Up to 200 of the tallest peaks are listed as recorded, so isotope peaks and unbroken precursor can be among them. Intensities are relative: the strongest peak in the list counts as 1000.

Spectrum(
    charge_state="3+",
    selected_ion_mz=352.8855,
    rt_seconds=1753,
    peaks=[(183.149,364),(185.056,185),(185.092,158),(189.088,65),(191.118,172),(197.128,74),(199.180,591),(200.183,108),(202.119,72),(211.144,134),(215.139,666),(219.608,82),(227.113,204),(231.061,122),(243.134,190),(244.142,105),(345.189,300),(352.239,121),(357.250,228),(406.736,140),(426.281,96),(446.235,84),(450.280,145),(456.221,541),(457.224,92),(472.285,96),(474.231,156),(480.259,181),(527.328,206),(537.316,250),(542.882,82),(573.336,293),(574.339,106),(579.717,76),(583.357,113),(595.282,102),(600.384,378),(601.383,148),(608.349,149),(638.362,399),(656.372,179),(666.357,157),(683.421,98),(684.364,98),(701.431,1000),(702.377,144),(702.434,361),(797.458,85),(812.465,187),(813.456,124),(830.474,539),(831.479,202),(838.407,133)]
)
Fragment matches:
357.250: y_3
600.384: y_5
701.431: y_6
830.474: y_7
472.285: y_8++
797.458: b_7
583.357: y_5-NH3
683.421: y_6-H2O
812.465: y_7-H2O
406.736: y_7-H2O++
199.180: a_2
345.189: internal-TSR
474.231: internal-ETSR
200.183: a_2 13C
601.383: y_5 13C
702.434: y_6 13C
831.479: y_7 13C
Sequence: LLETSRPIK, probability 0.99
Modified residues: none
Chemical formula: C47H85N13O14
Bond coverage: 6 of 8
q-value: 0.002
Source protein: Uncharacterized protein (CT0880, Q8KE13)
Protein positions: 64-72
Taxon: Chlorobaculum tepidum
Measured neutral mass: 1055.635 Da
Residues whose order the peaks leave open: S5-R6, I8-K9

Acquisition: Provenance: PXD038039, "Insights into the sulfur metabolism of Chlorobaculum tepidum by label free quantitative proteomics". Material from Chlorobaculum tepidum TLS was analysed. Conditions of this sample: material: extracellular sulfur globules; time: 20 hours post incubation. The digest was prepared with trypsin. Fragmentation was done with HCD.